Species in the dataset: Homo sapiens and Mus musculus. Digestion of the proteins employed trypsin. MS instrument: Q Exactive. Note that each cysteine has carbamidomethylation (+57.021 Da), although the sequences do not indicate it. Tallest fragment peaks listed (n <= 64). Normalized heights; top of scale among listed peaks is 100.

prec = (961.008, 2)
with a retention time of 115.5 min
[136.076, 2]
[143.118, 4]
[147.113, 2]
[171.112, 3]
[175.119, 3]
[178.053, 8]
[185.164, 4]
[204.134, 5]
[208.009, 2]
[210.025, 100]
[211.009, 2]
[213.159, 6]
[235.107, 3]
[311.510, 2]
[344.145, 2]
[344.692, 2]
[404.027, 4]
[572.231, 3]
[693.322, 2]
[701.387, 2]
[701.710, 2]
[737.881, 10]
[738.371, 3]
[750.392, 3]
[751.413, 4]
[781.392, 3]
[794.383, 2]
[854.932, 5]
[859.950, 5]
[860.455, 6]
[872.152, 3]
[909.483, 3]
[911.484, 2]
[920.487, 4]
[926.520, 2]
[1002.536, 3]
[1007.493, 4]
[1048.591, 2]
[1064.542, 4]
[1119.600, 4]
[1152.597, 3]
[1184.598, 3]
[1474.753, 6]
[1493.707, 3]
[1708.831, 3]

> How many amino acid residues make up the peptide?
Its length is 18 residues.

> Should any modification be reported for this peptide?
None to report.

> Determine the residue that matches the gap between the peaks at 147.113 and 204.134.
For a gap of 57.021, the match is glycine (G), with residue mass 57.021.

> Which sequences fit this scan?
IVFSPEEAKAVSSQMIGK
Confidence: 99%
Not ruled out: none

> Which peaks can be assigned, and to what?
147.113 y1 | 204.134 y2 | 750.392 y7 | 920.487 y9 | 1048.591 y10 | 1119.600 y11 | 1474.753 y14 | 737.881 y14^2 | 781.392 y15^2 | 1708.831 y16 | 854.932 y16^2 | 213.159 b2 | 794.383 b15-17^2 | 185.164 a2

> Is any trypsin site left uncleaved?
1 (after K9).